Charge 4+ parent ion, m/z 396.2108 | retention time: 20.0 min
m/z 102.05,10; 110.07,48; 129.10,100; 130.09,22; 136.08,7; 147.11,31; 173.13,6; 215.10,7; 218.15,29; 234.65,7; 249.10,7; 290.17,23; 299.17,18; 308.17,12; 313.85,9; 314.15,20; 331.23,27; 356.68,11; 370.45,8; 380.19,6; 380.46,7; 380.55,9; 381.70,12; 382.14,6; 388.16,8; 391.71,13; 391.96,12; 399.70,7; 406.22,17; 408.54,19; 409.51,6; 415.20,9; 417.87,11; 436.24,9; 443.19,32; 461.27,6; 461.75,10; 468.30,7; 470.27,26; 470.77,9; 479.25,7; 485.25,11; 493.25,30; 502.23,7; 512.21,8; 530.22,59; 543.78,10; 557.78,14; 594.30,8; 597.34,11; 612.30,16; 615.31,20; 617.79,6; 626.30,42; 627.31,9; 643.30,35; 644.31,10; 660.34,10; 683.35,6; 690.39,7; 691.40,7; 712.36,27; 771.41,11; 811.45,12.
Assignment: [Acetyl]-RDESLKVDEHLAK
Confidence: 0.99
Mods: acetylation on the N-terminus | Protein's organism: Homo sapiens | Order not fixed by the main ion series: R1-D2
Annotation: 102.05 imm E | 110.07 imm H | 129.10 y1-H2O | 130.09 y1-NH3 | 147.11 y1 | 215.10 int(VD) | 218.15 y2 | 234.65 y4++ | 290.17 y5-H2O++ | 299.17 y5++ | 313.85 y8+++ | 314.15 b2 | 331.23 y3 | 356.68 y6++ | 380.19 int(EHL) | 380.55 y10+++ | 391.71 precursor-H2O++++ | 391.96 precursor-NH3++++ | 406.22 y7++ | 415.20 a3 | 417.87 b10+++ | 443.19 b3 | 461.27 y8-H2O++ | 461.75 y8-NH3++ | 468.30 y4 | 470.27 y8++ | 479.25 b12+++ | 493.25 b8++ | 502.23 a4 | 512.21 b4-H2O | 530.22 b4 | 557.78 b9++ | 597.34 y5 | 615.31 a5 | 617.79 b10-NH3++ | 626.30 b10++ | 643.30 b5 | 683.35 y12-H2O++ | 712.36 y6

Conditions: The sample was sourced from Homo sapiens. Proteins were cut into peptides with trypsin. Tandem mass spectra were obtained by HCD.